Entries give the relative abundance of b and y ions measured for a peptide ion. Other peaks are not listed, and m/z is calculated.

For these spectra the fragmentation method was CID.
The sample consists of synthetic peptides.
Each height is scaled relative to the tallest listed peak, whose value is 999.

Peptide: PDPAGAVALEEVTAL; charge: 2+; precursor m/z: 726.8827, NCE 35
<peaks>
1) 213.087=2 (b_2)
2) 304.187=36 (y_3)
3) 310.140=5 (b_3)
4) 381.177=38 (b_4)
5) 403.255=23 (y_4)
6) 438.198=31 (b_5)
7) 509.235=147 (b_6)
8) 532.298=182 (y_5)
9) 608.304=535 (b_7)
10) 661.340=999 (y_6)
11) 679.341=239 (b_8)
12) 774.424=215 (y_7)
13) 792.425=782 (b_9)
14) 845.461=513 (y_8)
15) 921.468=294 (b_10)
16) 944.530=149 (y_9)
17) 1015.567=25 (y_10)
18) 1050.510=51 (b_11)
19) 1072.589=57 (y_11)
20) 1143.626=1 (y_12)
21) 1149.579=109 (b_12)
22) 1240.678=6 (y_13)
23) 1250.626=81 (b_13)
24) 1321.663=30 (b_14)
</peaks>

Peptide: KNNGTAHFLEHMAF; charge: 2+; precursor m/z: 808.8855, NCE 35
<peaks>
1) 237.123=4 (y_2)
2) 243.145=1 (b_2)
3) 357.188=8 (b_3)
4) 362.180=7 (b_7²⁺)
5) 368.164=14 (y_3)
6) 414.210=8 (b_4)
7) 492.257=4 (b_9²⁺)
8) 505.223=73 (y_4)
9) 515.257=31 (b_5)
10) 516.242=12 (y_8²⁺)
11) 551.761=16 (y_9²⁺)
12) 556.778=14 (b_10²⁺)
13) 586.294=31 (b_6)
14) 602.284=31 (y_10²⁺)
15) 625.307=208 (b_11²⁺)
16) 630.795=11 (y_11²⁺)
17) 634.265=24 (y_5)
18) 690.828=789 (b_12²⁺)
19) 723.353=78 (b_7)
20) 726.346=999 (b_13²⁺)
21) 744.838=227 (y_13²⁺)
22) 747.349=56 (y_6)
23) 870.422=55 (b_8)
24) 894.418=59 (y_7)
25) 983.506=102 (b_9)
26) 1031.477=79 (y_8)
27) 1102.514=32 (y_9)
28) 1112.548=141 (b_10)
29) 1203.562=12 (y_10)
30) 1249.607=57 (b_11)
31) 1260.583=20 (y_11)
32) 1374.626=21 (y_12)
33) 1380.648=3 (b_12)
34) 1451.685=5 (b_13)
35) 1488.669=9 (y_13)
</peaks>

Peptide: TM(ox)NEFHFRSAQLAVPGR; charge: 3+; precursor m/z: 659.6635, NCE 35
<peaks>
1) 232.140=8 (y_2)
2) 249.090=36 (b_2)
3) 250.153=7 (y_5²⁺)
4) 306.695=3 (y_6²⁺)
5) 329.193=144 (y_3)
6) 363.133=24 (b_3)
7) 388.655=10 (b_6²⁺)
8) 406.243=3 (y_8²⁺)
9) 428.262=140 (y_4)
10) 449.759=5 (y_9²⁺)
11) 462.189=14 (b_7²⁺)
12) 492.176=70 (b_4)
13) 499.299=284 (y_5)
14) 527.809=208 (y_10²⁺)
15) 540.240=70 (b_8²⁺)
16) 583.756=112 (b_9²⁺)
17) 601.344=521 (y_11²⁺)
18) 612.383=238 (y_6)
19) 619.275=183 (b_10²⁺)
20) 639.244=872 (b_5)
21) 669.873=407 (y_12²⁺)
22) 683.304=280 (b_11²⁺)
23) 740.441=519 (y_7)
24) 775.364=307 (b_13²⁺)
25) 776.303=120 (b_6)
26) 807.929=191 (y_14²⁺)
27) 811.478=69 (y_8)
28) 824.899=248 (b_14²⁺)
29) 864.950=999 (y_15²⁺)
30) 898.510=41 (y_9)
31) 901.936=31 (b_16²⁺)
32) 923.372=48 (b_7)
33) 1054.612=4 (y_10)
34) 1079.473=1 (b_8)
35) 1166.505=1 (b_9)
36) 1201.680=2 (y_11)
37) 1237.542=28 (b_10)
38) 1338.739=2 (y_12)
</peaks>

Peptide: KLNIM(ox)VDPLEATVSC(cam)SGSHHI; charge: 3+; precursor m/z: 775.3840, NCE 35
<peaks>
1) 235.160=1 (b_4²⁺)
2) 242.186=11 (b_2)
3) 247.130=8 (y_4²⁺)
4) 269.161=40 (y_2)
5) 308.678=2 (b_5²⁺)
6) 319.156=2 (y_6²⁺)
7) 356.229=14 (b_3)
8) 358.212=8 (b_6²⁺)
9) 399.172=17 (y_7²⁺)
10) 406.220=37 (y_3)
11) 415.726=26 (b_7²⁺)
12) 442.688=84 (y_8²⁺)
13) 464.252=59 (b_8²⁺)
14) 469.313=69 (b_4)
15) 492.222=67 (y_9²⁺)
16) 493.252=35 (y_4)
17) 520.794=27 (b_9²⁺)
18) 542.746=50 (y_10²⁺)
19) 550.273=96 (y_5)
20) 578.264=92 (y_11²⁺)
21) 585.315=129 (b_10²⁺)
22) 616.349=97 (b_5)
23) 620.834=151 (b_11²⁺)
24) 637.305=190 (y_6)
25) 642.786=51 (y_12²⁺)
26) 671.358=205 (b_12²⁺)
27) 699.328=36 (y_13²⁺)
28) 715.417=123 (b_6)
29) 720.892=55 (b_13²⁺)
30) 747.854=411 (y_14²⁺)
31) 764.408=76 (b_14²⁺)
32) 797.336=246 (y_7)
33) 805.367=75 (y_15²⁺)
34) 830.444=284 (b_7)
35) 844.423=45 (b_15²⁺)
36) 854.902=96 (y_16²⁺)
37) 884.368=999 (y_8)
38) 916.450=24 (b_17²⁺)
39) 927.497=50 (b_8)
40) 928.419=152 (y_17²⁺)
41) 959.966=22 (b_18²⁺)
42) 983.436=281 (y_9)
43) 1028.495=58 (b_19²⁺)
44) 1040.581=200 (b_9)
45) 1041.983=183 (y_19²⁺)
46) 1084.484=173 (y_10)
47) 1097.025=61 (b_20²⁺)
48) 1098.525=113 (y_20²⁺)
49) 1155.521=90 (y_11)
50) 1169.623=103 (b_10)
51) 1240.661=80 (b_11)
52) 1284.564=42 (y_12)
53) 1341.708=45 (b_12)
54) 1397.648=1 (y_13)
55) 1440.777=29 (b_13)
56) 1494.701=17 (y_14)
57) 1527.809=4 (b_14)
58) 1609.728=4 (y_15)
59) 1687.839=1 (b_15)
60) 1708.796=1 (y_16)
61) 1918.925=1 (b_18)
</peaks>

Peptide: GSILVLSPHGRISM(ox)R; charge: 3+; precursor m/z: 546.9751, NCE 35
<peaks>
1) 161.581=1 (y_2²⁺)
2) 175.119=15 (y_1)
3) 205.097=2 (y_3²⁺)
4) 258.145=100 (b_3)
5) 322.154=6 (y_2)
6) 339.689=27 (y_5²⁺)
7) 368.200=22 (y_6²⁺)
8) 371.229=156 (b_4)
9) 409.186=8 (y_3)
10) 436.730=15 (y_7²⁺)
11) 470.297=159 (b_5)
12) 481.277=8 (b_10²⁺)
13) 485.256=314 (y_8²⁺)
14) 522.270=47 (y_4)
15) 528.772=665 (y_9²⁺)
16) 559.327=41 (b_11²⁺)
17) 583.381=71 (b_6)
18) 585.314=999 (y_10²⁺)
19) 615.870=19 (b_12²⁺)
20) 634.848=765 (y_11²⁺)
21) 659.385=40 (b_13²⁺)
22) 670.413=48 (b_7)
23) 678.372=13 (y_5)
24) 691.390=495 (y_12²⁺)
25) 732.903=24 (b_14²⁺)
26) 735.393=21 (y_6)
27) 747.932=43 (y_13²⁺)
28) 767.466=7 (b_8)
29) 791.448=9 (y_14²⁺)
30) 872.452=2 (y_7)
31) 904.525=6 (b_9)
32) 961.547=4 (b_10)
33) 1117.648=1 (b_11)
34) 1268.689=1 (y_11)
</peaks>

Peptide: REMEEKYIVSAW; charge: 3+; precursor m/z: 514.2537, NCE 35
<peaks>
1) 205.097=158 (y_1)
2) 209.099=1 (b_3²⁺)
3) 276.134=29 (y_2)
4) 286.151=3 (b_2)
5) 338.142=1 (b_5²⁺)
6) 363.166=36 (y_3)
7) 402.189=8 (b_6²⁺)
8) 417.191=8 (b_3)
9) 462.235=24 (y_4)
10) 483.721=15 (b_7²⁺)
11) 498.263=77 (y_8²⁺)
12) 540.263=62 (b_8²⁺)
13) 546.234=17 (b_4)
14) 562.785=4 (y_9²⁺)
15) 589.797=218 (b_9²⁺)
16) 628.305=5 (y_10²⁺)
17) 633.313=79 (b_10²⁺)
18) 668.832=999 (b_11²⁺)
19) 675.277=28 (b_5)
20) 692.826=5 (y_11²⁺)
21) 738.382=10 (y_6)
22) 803.372=3 (b_6)
23) 866.477=1 (y_7)
24) 966.435=1 (b_7)
25) 1079.519=1 (b_8)
26) 1124.562=1 (y_9)
27) 1178.587=2 (b_9)
</peaks>

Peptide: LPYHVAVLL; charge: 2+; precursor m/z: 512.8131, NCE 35
<peaks>
1) 211.144=9 (b_2)
2) 245.186=333 (y_2)
3) 256.137=1 (b_4²⁺)
4) 305.671=1 (b_5²⁺)
5) 326.213=6 (y_6²⁺)
6) 341.190=10 (b_6²⁺)
7) 344.254=26 (y_3)
8) 374.207=3 (b_3)
9) 390.724=340 (b_7²⁺)
10) 407.745=3 (y_7²⁺)
11) 415.292=22 (y_4)
12) 447.266=876 (b_8²⁺)
13) 456.271=98 (y_8²⁺)
14) 610.335=62 (b_5)
15) 651.419=6 (y_6)
16) 681.372=132 (b_6)
17) 780.440=999 (b_7)
18) 814.482=24 (y_7)
19) 893.524=510 (b_8)
20) 911.535=33 (y_8)
</peaks>

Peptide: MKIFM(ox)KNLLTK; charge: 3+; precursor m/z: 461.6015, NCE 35
<peaks>
1) 130.575=5 (b_2²⁺)
2) 147.113=30 (y_1)
3) 181.126=2 (y_3²⁺)
4) 187.117=9 (b_3²⁺)
5) 248.160=59 (y_2)
6) 260.143=124 (b_2)
7) 294.689=12 (y_5²⁺)
8) 334.169=12 (b_5²⁺)
9) 358.737=32 (y_6²⁺)
10) 361.245=77 (y_3)
11) 373.227=80 (b_3)
12) 398.216=38 (b_6²⁺)
13) 432.255=84 (y_7²⁺)
14) 455.238=99 (b_7²⁺)
15) 474.329=113 (y_4)
16) 505.789=334 (y_8²⁺)
17) 511.780=58 (b_8²⁺)
18) 520.295=31 (b_4)
19) 562.331=999 (y_9²⁺)
20) 568.322=53 (b_9²⁺)
21) 588.372=145 (y_5)
22) 618.846=97 (b_10²⁺)
23) 626.378=896 (y_10²⁺)
24) 667.331=45 (b_5)
25) 716.466=58 (y_6)
26) 795.426=33 (b_6)
27) 863.502=32 (y_7)
28) 909.469=2 (b_7)
29) 1010.570=11 (y_8)
30) 1022.553=3 (b_8)
31) 1123.654=2 (y_9)
32) 1135.637=1 (b_9)
</peaks>

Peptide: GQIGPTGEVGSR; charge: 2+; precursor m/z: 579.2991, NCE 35
<peaks>
1) 175.119=7 (y_1)
2) 186.087=193 (b_2)
3) 262.151=23 (y_2)
4) 299.171=169 (b_3)
5) 319.172=111 (y_3)
6) 356.193=147 (b_4)
7) 401.706=76 (y_8²⁺)
8) 418.241=85 (y_4)
9) 430.217=51 (y_9²⁺)
10) 453.246=2 (b_5)
11) 486.759=841 (y_10²⁺)
12) 547.283=46 (y_5)
13) 550.788=6 (y_11²⁺)
14) 554.293=66 (b_6)
15) 604.305=118 (y_6)
16) 611.315=15 (b_7)
17) 705.353=25 (y_7)
18) 740.357=48 (b_8)
19) 802.405=588 (y_8)
20) 839.426=92 (b_9)
21) 859.427=999 (y_9)
22) 896.447=29 (b_10)
23) 972.511=273 (y_10)
24) 983.479=18 (b_11)
</peaks>

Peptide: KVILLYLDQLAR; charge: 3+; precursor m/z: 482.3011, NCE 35
<peaks>
1) 175.119=105 (y_1)
2) 180.124=2 (y_3²⁺)
3) 228.171=11 (b_2)
4) 244.153=77 (y_4²⁺)
5) 246.156=372 (y_2)
6) 284.215=26 (b_5²⁺)
7) 301.666=192 (y_5²⁺)
8) 341.255=103 (b_3)
9) 358.208=392 (y_6²⁺)
10) 359.240=379 (y_3)
11) 365.747=165 (b_6²⁺)
12) 422.289=382 (b_7²⁺)
13) 439.740=575 (y_7²⁺)
14) 454.339=179 (b_4)
15) 487.299=98 (y_4)
16) 496.282=30 (y_8²⁺)
17) 543.832=171 (b_9²⁺)
18) 552.824=62 (y_9²⁺)
19) 567.423=879 (b_5)
20) 600.374=397 (b_10²⁺)
21) 602.326=999 (y_5)
22) 609.366=17 (y_10²⁺)
23) 635.892=155 (b_11²⁺)
24) 658.900=38 (y_11²⁺)
25) 715.410=287 (y_6)
26) 730.486=896 (b_6)
27) 843.570=118 (b_7)
28) 878.473=43 (y_7)
29) 958.597=29 (b_8)
30) 991.557=1 (y_8)
31) 1086.656=38 (b_9)
32) 1104.641=1 (y_9)
</peaks>

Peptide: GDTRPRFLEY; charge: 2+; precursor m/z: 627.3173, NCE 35
<peaks>
1) 182.081=1 (y_1)
2) 264.132=1 (b_5²⁺)
3) 274.103=1 (b_3)
4) 311.124=1 (y_2)
5) 342.183=2 (b_6²⁺)
6) 364.192=1 (y_5²⁺)
7) 412.719=1 (y_6²⁺)
8) 415.717=1 (b_7²⁺)
9) 430.204=5 (b_4)
10) 472.259=4 (b_8²⁺)
11) 490.769=2 (y_7²⁺)
12) 527.257=2 (b_5)
13) 536.780=29 (b_9²⁺)
14) 541.293=999 (y_8²⁺)
15) 571.276=1 (y_4)
16) 598.807=1 (y_9²⁺)
17) 683.358=2 (b_6)
18) 727.377=1 (y_5)
19) 824.430=30 (y_6)
20) 830.427=1 (b_7)
21) 943.511=1 (b_8)
22) 980.531=1 (y_7)
23) 1072.553=1 (b_9)
</peaks>

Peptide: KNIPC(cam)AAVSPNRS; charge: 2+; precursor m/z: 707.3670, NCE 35
<peaks>
1) 243.145=25 (b_2)
2) 262.151=7 (y_2)
3) 330.177=6 (y_6²⁺)
4) 356.229=132 (b_3)
5) 376.194=6 (y_3)
6) 378.197=2 (b_7²⁺)
7) 401.214=4 (y_8²⁺)
8) 453.282=5 (b_4)
9) 471.247=6 (b_9²⁺)
10) 473.247=107 (y_4)
11) 481.230=6 (y_9²⁺)
12) 529.756=177 (y_10²⁺)
13) 560.279=214 (y_5)
14) 586.298=64 (y_11²⁺)
15) 643.320=21 (y_12²⁺)
16) 654.846=207 (b_12²⁺)
17) 659.347=78 (y_6)
18) 684.350=44 (b_6)
19) 730.384=82 (y_7)
20) 755.387=29 (b_7)
21) 801.421=61 (y_8)
22) 854.455=108 (b_8)
23) 941.487=56 (b_9)
24) 961.452=46 (y_9)
25) 1038.540=3 (b_10)
26) 1058.505=999 (y_10)
27) 1152.583=8 (b_11)
28) 1171.589=71 (y_11)
29) 1285.632=133 (y_12)
</peaks>

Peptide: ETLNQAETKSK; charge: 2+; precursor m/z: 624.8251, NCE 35
<peaks>
1) 231.098=38 (b_2)
2) 234.145=231 (y_2)
3) 332.187=33 (y_6²⁺)
4) 344.182=71 (b_3)
5) 362.240=119 (y_3)
6) 396.217=29 (y_7²⁺)
7) 453.238=244 (y_8²⁺)
8) 458.225=60 (b_4)
9) 463.287=536 (y_4)
10) 508.256=9 (b_9²⁺)
11) 509.780=861 (y_9²⁺)
12) 560.304=742 (y_10²⁺)
13) 586.283=150 (b_5)
14) 592.330=999 (y_5)
15) 657.320=74 (b_6)
16) 663.367=877 (y_6)
17) 786.363=102 (b_7)
18) 791.426=513 (y_7)
19) 887.411=86 (b_8)
20) 905.469=632 (y_8)
21) 1015.505=148 (b_9)
22) 1018.553=221 (y_9)
23) 1102.537=202 (b_10)
24) 1119.600=24 (y_10)
</peaks>

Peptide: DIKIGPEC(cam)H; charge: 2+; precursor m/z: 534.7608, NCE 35
<peaks>
1) 156.077=42 (y_1)
2) 229.118=108 (b_2)
3) 264.163=2 (b_5²⁺)
4) 271.605=6 (y_4²⁺)
5) 300.116=5 (y_5²⁺)
6) 316.107=99 (y_2)
7) 356.658=11 (y_6²⁺)
8) 357.213=90 (b_3)
9) 377.211=3 (b_7²⁺)
10) 420.705=603 (y_7²⁺)
11) 445.150=16 (y_3)
12) 457.226=5 (b_8²⁺)
13) 470.297=392 (b_4)
14) 477.247=999 (y_8²⁺)
15) 527.319=79 (b_5)
16) 542.203=126 (y_4)
17) 599.224=837 (y_5)
18) 712.308=715 (y_6)
19) 753.414=72 (b_7)
20) 840.403=162 (y_7)
21) 913.445=75 (b_8)
22) 953.487=1 (y_8)
</peaks>